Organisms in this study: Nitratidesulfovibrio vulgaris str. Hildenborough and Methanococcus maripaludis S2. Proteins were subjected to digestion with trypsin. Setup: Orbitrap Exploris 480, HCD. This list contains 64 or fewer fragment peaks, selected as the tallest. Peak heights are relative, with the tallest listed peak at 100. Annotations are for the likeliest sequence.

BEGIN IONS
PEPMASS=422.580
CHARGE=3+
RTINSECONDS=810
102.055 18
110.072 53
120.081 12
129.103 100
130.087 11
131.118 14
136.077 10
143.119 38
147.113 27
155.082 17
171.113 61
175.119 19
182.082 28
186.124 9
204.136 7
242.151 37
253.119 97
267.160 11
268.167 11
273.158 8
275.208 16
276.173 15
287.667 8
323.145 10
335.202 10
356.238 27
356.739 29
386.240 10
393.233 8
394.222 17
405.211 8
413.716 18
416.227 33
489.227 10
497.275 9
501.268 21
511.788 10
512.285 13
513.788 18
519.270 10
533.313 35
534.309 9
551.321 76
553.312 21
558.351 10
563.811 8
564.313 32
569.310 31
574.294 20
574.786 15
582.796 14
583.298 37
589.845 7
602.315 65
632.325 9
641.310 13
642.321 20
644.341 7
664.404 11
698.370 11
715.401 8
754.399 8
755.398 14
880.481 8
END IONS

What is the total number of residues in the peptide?
11 residues in total.

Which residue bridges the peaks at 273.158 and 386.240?
The peaks are 113.082 apart, matching leucine or isoleucine (L/I) with residue mass 113.084.

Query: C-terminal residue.
Lysine [K].

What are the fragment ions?
147.113	y1 +K
275.208	y2 +K
551.321	y4 +EF
664.404	y5 +I
880.481	y7 +DT
589.845	y10++ +GKI
273.158	b3 +SGK
386.240	b4 +I
501.268	b5 +D
602.315	b6 +T
715.401	b7 +I
129.103	y1-H2O
130.087	y1-NH3
533.313	y4-H2O
267.160	y4-H2O++
698.370	b7-NH3
413.716	b8-H2O++
405.211	internal-EFK
102.055	immonium E
120.081	immonium F

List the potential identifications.
SGKIDTIEFKK (prob. 0.90)

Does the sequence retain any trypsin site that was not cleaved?
The peptide has 2, after K3 and K10.